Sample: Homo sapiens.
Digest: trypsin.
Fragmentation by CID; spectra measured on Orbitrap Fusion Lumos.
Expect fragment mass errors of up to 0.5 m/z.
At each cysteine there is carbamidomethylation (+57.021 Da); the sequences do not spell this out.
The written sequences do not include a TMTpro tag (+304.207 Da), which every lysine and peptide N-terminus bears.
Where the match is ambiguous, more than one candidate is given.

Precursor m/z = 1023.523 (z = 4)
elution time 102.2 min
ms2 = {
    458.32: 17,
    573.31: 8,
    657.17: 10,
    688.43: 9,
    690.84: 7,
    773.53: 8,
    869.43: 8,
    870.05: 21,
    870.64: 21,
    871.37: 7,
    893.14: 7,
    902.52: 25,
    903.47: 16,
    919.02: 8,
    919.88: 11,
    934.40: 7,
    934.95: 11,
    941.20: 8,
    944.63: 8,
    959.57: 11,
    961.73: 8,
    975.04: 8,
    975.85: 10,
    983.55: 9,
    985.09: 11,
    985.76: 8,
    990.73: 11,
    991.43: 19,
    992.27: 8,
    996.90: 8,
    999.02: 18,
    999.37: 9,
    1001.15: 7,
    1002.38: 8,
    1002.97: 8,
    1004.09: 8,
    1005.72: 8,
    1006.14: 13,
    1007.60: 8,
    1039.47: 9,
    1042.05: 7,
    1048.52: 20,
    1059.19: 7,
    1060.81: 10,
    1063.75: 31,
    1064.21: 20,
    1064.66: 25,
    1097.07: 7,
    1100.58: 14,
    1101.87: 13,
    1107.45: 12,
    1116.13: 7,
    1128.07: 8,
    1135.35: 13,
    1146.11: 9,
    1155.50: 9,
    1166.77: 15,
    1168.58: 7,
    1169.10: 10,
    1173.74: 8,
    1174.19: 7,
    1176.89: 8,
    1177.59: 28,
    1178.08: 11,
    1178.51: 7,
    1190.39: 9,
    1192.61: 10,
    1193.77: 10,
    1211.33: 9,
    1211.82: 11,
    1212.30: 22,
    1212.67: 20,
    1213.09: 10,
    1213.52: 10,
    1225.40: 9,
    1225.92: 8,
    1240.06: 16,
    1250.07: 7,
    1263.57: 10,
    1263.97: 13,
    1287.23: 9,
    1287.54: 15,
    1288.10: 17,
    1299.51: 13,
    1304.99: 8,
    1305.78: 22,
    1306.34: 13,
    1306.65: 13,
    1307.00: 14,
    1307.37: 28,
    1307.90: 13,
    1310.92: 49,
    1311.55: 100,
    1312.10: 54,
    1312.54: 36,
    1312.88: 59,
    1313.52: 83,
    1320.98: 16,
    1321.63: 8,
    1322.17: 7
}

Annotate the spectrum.
| m/z | ion |
|---|---|
| 458.32 | y4 |
| 573.31 | y5 |
| 773.53 | y7 |
| 902.52 | y8 |
| 919.02 | y13^2 |
| 983.55 | y14^2 |
| 688.43 | b4 |
| 870.05 | b10^2 |
| 999.02 | b12^2 |
| 1063.75 | b13^2 |
| 1128.07 | b14^2 |
| 1192.61 | b15^2 |
| 1321.63 | b17^2 |
| 1312.88 | b17-18^2 |
| 903.47 | y8+i |

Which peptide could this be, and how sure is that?
NVGIFLKNEDEEEEEEEKDEAEDLLGR
Probability: 0.99

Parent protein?
FACT complex subunit SPT16 (SUPT16H, Q9Y5B9), residues 427 to 453.